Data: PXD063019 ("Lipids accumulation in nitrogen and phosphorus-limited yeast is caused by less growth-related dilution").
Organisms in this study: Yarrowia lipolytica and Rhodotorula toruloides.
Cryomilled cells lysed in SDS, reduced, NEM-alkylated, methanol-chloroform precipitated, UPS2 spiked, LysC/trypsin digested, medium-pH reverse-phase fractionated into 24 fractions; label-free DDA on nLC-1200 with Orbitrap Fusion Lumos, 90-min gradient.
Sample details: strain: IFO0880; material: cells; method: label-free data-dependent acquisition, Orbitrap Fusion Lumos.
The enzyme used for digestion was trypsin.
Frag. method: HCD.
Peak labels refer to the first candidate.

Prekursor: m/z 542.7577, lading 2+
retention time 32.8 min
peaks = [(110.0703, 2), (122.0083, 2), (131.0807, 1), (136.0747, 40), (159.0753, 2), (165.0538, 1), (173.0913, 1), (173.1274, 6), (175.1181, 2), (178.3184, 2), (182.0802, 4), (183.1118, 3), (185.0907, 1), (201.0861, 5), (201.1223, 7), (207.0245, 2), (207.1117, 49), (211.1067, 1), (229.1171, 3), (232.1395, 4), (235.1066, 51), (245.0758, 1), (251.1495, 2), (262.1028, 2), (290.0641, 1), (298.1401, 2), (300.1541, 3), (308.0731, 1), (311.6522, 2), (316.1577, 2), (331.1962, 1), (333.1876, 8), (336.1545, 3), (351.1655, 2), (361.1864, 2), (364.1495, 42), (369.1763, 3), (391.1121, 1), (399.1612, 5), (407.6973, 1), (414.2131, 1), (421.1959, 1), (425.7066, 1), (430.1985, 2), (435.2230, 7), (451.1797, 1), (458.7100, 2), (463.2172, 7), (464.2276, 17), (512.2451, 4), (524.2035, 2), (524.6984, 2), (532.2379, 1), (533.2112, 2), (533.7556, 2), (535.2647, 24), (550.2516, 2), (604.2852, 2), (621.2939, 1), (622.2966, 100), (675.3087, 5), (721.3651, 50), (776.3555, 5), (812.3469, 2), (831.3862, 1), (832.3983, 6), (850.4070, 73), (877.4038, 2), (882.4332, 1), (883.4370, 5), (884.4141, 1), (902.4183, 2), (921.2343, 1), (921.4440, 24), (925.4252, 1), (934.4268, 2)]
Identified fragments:
- 131.0807: SA-CO internal
- 136.0747: imm. Y
- 159.0753: SA internal
- 173.0913: AE-CO internal
- 175.1181: y(1)
- 201.0861: AE internal
- 201.1223: EV-CO internal
- 207.1117: a(2)
- 211.1067: EV-H2O internal
- 229.1171: EV internal
- 232.1395: y(2)
- 235.1066: b(2)
- 300.1541: AEV internal
- 311.6522: y(6)++
- 316.1577: y(3)-NH3
- 333.1876: y(3)
- 336.1545: a(3)
- 361.1864: y(7)++
- 364.1495: b(3)
- 425.7066: y(8)++
- 435.2230: a(4)
- 463.2172: b(4)
- 464.2276: y(4)
- 532.2379: b(5)-H2O
- 533.7556: precursor-H2O++
- 535.2647: y(5)
- 550.2516: b(5)
- 604.2852: y(6)-H2O
- 622.2966: y(6)
- 721.3651: y(7)
- 832.3983: y(8)-H2O
- 850.4070: y(8)
- 921.4440: y(9)
Peptide call: YAEVSAMTGR [99%]
Elemental formula: C45H73N13O16S
Monoisotopic mass: 1083.5019 Da
Mass error: -1.0 ppm
Backbone bonds with an ion: 9 of 9
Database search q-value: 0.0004
Neutral mass: 1083.501 Da
Order taken from the database: none